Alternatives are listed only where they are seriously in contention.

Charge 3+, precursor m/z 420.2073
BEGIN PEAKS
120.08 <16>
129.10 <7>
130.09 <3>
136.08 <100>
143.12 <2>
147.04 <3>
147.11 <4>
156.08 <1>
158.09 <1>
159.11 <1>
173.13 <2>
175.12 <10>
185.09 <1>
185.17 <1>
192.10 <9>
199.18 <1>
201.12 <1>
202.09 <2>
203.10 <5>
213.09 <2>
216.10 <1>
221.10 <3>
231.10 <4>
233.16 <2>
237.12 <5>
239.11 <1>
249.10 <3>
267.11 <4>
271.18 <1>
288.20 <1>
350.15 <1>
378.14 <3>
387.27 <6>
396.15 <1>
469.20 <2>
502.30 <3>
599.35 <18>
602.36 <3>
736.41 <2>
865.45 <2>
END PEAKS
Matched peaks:
ion	m/z
imm(Y)	136.08
y(1)-NH3	158.09
y(1)	175.12
internal PD-CO	185.09
internal TE-CO	203.10
internal PD	213.09
internal TE	231.10
a(2)	237.12
internal EH-CO	239.11
internal EH-H2O	249.10
internal EH	267.11
y(2)-NH3	271.18
y(2)	288.20
internal HPD	350.15
internal EEH-H2O	378.14
y(3)	387.27
internal EEH	396.15
y(4)	502.30
y(5)	599.35
y(6)	736.41
y(7)	865.45
Candidate: YTEEHPDVIR - high, 99%
Calculated mass: 1257.5990 Da
Error: +0.9 ppm
Matched intensity: 73%
Bonds covered: 7 of 9
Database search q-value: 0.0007
Order taken from the database: Y1-E3

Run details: Protease used: trypsin. Note that the data were acquired on Q Exactive HF with HCD fragmentation.